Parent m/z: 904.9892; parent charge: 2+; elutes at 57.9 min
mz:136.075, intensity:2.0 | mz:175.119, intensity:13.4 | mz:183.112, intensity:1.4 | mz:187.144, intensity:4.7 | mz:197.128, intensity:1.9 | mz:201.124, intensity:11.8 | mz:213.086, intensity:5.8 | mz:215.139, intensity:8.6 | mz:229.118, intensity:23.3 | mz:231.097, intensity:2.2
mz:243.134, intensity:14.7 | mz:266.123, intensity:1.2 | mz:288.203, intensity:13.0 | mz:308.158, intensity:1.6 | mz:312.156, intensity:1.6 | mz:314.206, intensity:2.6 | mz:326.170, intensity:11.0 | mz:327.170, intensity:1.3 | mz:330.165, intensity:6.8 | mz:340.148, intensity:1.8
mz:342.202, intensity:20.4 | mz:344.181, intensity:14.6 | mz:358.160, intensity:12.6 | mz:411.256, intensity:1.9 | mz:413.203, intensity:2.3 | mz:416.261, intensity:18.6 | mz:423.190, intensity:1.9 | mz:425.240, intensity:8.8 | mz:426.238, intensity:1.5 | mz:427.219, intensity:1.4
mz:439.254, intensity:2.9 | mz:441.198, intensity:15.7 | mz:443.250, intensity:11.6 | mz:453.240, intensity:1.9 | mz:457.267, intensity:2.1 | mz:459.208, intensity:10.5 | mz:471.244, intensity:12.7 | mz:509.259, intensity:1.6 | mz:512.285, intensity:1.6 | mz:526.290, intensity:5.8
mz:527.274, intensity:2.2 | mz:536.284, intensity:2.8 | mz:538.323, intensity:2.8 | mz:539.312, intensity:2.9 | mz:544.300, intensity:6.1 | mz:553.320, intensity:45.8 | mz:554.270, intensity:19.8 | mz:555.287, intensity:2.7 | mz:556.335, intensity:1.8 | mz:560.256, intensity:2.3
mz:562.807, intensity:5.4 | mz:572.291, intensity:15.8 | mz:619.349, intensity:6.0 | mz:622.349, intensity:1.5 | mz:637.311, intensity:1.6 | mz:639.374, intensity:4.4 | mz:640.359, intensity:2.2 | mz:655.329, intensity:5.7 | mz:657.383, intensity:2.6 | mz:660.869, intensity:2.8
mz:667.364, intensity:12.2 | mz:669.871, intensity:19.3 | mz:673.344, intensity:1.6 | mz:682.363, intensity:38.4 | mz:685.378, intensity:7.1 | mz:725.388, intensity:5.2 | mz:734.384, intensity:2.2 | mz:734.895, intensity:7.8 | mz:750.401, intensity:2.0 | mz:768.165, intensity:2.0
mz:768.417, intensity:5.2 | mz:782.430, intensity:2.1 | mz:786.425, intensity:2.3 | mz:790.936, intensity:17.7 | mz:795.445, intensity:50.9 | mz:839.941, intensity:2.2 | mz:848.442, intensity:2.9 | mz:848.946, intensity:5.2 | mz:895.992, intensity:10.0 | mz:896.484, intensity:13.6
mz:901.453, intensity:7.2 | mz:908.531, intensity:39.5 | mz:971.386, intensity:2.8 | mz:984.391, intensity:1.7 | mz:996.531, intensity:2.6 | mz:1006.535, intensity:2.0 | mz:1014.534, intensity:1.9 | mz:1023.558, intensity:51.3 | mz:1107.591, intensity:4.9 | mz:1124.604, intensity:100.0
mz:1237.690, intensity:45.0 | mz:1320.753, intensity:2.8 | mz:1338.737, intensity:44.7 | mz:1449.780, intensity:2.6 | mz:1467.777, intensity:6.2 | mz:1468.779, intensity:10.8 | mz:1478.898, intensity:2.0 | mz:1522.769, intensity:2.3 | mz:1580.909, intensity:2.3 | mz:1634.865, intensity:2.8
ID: no confident match

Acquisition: The material is from Homo sapiens. Proteolysis was carried out with trypsin. The fragmentation method was HCD.